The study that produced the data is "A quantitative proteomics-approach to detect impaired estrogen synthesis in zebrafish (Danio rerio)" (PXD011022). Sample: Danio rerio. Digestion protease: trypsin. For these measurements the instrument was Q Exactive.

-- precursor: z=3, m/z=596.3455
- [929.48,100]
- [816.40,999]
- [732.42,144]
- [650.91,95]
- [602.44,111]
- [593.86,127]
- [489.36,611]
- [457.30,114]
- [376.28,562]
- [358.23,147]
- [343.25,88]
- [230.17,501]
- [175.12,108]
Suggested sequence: [TMT6plex]-QVEDDIQQLLK[TMT6plex]
Probability: 0.99
Formula: C73[13C]8H137N17[15N]2O25; Explained intensity: 85%; Bonds covered: 7 of 10; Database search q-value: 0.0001; Measured neutral mass: 1786.015 Da; Residues the ladder does not order: E3-D5
Peak annotations: tag ion 230.17; b1 358.23; y1 376.28; b2 457.30; y2 489.36; y3 602.44; b5 816.40; b6 929.48